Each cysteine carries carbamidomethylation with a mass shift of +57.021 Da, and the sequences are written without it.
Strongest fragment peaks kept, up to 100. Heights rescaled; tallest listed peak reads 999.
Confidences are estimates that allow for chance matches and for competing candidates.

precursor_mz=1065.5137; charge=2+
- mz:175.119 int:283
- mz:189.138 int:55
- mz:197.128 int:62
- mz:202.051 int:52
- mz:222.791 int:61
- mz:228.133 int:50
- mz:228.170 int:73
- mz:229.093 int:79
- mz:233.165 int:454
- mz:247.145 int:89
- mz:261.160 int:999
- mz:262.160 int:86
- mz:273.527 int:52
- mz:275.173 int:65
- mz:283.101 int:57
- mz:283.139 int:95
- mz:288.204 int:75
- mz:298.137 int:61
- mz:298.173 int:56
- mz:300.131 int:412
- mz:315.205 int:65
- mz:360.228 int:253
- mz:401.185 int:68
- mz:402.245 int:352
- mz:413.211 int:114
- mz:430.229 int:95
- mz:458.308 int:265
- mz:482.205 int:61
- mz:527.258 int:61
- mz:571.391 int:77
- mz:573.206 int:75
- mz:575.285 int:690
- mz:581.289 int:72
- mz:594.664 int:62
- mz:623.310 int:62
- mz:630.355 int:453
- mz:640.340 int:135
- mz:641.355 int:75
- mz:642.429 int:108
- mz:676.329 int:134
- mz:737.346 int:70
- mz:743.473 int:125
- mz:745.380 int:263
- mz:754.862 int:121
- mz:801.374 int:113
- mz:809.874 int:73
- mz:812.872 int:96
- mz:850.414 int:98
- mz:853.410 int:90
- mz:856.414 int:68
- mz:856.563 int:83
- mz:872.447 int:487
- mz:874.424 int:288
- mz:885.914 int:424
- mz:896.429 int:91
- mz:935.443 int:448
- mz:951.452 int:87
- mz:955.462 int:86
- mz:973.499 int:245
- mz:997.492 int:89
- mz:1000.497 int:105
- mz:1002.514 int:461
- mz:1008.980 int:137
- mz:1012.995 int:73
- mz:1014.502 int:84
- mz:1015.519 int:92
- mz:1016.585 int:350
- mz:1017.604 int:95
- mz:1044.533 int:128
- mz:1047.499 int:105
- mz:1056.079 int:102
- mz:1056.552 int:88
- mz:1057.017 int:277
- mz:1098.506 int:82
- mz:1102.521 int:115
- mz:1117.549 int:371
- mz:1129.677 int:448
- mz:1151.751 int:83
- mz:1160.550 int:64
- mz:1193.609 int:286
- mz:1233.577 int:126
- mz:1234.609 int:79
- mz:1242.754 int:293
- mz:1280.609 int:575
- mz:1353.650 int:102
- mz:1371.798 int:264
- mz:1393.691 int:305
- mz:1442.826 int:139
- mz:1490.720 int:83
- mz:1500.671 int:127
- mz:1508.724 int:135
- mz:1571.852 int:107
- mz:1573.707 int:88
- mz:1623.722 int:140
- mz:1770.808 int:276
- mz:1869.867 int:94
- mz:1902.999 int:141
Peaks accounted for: 175.12 (y1) | 288.20 (y2) | 402.25 (y3) | 630.36 (y5) | 745.38 (y6) | 874.42 (y7) | 1002.51 (y8) | 1117.55 (y9) | 1280.61 (y10) | 1393.69 (y11) | 1508.72 (y12) | 754.86 (y12^2) | 1623.72 (y13) | 1770.81 (y14) | 885.91 (y14^2) | 1869.87 (y15) | 935.44 (y15^2) | 1008.98 (y16^2) | 261.16 (b2) | 360.23 (b3) | 737.35 (b6) | 1500.67 (b12) | 856.41 (y7-H2O) | 1490.72 (y12-H2O) | 233.17 (a2) | 1057.02 (precursor-NH3^2) | 228.13 (NL internal) | 247.15 (FV internal)
Potential peptides:
1. IFVFDDLYDKEDLDNLR (confidence 90%)
PTMs: none
Formula: C97H144N22O32
Theoretical neutral mass: 2129.0317 Da
Matched intensity: 46%
Bond coverage: 15 of 16
Protein match: Prolyl 4-hydroxylase alpha subunit Fe(2+) 2OG dioxygenase domain-containing protein (NEMVEDRAFT_v1g240746, A7RUA0)
Residues: 303-319
Protein's organism: Nematostella vectensis
Observed mass: 2129.013 Da

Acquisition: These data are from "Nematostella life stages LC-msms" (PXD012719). Origin (species): Nematostella vectensis. Cleaved with trypsin. MS/MS on Q Exactive, fragmentation by HCD.